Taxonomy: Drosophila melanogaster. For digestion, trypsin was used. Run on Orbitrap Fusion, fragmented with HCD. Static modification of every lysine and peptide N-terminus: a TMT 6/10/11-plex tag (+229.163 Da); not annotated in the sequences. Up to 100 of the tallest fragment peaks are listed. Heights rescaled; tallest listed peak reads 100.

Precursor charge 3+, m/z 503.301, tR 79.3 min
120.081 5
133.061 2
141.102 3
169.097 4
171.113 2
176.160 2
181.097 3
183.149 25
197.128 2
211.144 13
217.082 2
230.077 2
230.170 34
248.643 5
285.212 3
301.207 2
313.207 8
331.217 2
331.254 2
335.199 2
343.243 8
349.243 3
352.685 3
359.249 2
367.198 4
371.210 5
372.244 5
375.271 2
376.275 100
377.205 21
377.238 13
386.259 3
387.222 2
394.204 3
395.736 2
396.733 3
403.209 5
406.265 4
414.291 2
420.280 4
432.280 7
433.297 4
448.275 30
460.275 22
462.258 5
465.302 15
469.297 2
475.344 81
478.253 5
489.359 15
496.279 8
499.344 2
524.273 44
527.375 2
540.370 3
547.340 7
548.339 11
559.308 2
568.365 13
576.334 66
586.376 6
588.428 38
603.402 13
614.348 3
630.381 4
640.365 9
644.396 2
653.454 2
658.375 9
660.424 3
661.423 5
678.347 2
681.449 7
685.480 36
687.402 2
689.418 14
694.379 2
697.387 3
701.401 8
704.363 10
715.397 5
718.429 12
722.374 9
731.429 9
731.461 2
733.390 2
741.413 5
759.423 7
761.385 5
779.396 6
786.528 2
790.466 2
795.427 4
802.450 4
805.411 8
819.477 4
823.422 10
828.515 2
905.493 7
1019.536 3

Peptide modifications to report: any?
Modifications to report: none.

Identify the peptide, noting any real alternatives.
1) FAQLTDNLK (99%)

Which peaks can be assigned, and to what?
120.081 (imm(F)); 230.170 (cleaved tag); 349.243 (a1); 359.249 (y1-NH3); 376.275 (y1); 377.238 (b1); 420.280 (a2); 448.275 (b2); 489.359 (y2); 548.339 (a3); 559.308 (b3-NH3); 576.334 (b3); 586.376 (y3-NH3); 603.402 (y3); 661.423 (a4); 689.418 (b4); 701.401 (y4-NH3); 718.429 (y4); 790.466 (b5); 802.450 (y5-NH3); 819.477 (y5); 905.493 (b6); 1019.536 (b7)

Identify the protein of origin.
RH23112p (JhI-26, Q8IGH1), residues 202 to 210.

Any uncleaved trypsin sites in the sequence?
Missed sites: 0.

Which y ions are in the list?
y1, y2, y3, y4 and y5.

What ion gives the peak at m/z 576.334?
The signal at m/z 576.334 is annotated b3: the first 3 residues (FAQ), charge 1+.